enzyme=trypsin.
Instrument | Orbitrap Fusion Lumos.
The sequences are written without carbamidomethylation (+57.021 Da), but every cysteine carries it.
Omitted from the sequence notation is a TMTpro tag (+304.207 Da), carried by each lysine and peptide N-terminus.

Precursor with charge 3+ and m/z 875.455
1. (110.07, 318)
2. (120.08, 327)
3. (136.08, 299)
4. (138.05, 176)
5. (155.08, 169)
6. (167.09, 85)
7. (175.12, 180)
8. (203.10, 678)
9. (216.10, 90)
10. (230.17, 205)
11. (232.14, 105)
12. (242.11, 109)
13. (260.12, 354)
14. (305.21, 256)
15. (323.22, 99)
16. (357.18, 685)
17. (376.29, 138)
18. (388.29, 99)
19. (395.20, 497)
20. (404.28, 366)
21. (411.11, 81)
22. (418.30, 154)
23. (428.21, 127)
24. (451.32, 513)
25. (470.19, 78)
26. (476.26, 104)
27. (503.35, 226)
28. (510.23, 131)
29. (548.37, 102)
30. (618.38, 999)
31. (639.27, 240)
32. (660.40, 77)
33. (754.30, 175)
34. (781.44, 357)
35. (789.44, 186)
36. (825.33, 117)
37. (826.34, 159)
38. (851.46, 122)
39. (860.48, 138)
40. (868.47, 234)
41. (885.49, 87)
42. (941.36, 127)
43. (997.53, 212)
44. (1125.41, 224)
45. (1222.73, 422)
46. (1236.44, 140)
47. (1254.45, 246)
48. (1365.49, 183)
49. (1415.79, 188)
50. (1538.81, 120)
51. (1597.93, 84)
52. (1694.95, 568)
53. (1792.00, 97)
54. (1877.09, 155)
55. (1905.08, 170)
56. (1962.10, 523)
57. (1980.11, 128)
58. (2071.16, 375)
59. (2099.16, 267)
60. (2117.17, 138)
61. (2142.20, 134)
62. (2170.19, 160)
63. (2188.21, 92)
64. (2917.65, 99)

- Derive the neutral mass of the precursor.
  M = (m/z − 1.00728) × 3 = 2623.343 Da.

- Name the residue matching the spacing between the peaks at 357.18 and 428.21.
  Observed difference: 71.03. Matching residue: alanine (A). Residue mass: 71.04.

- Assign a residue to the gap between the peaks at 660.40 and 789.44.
  The match is glutamate (E): gap 129.04, residue mass 129.04.

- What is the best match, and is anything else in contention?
  LNQEALQTGRPLS[+79.9663]PIGHAPGPS (prob. 98%)

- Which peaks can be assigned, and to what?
  110.07 -> imm H | 203.10 -> y2 | 242.11 -> y3-H2O | 260.12 -> y3 | 305.21 -> tag ion | 357.18 -> y4 | 418.30 -> b1 | 428.21 -> y5 | 476.26 -> internal PIGHA | 660.40 -> b3 | 789.44 -> b4 | 860.48 -> b5 | 1415.79 -> b10 | 1694.95 -> b13-H3PO4 | 1792.00 -> b14-H3PO4 | 1905.08 -> b15-H3PO4 | 1962.10 -> b16-H3PO4 | 2099.16 -> b17-H3PO4 | 2170.19 -> b18-H3PO4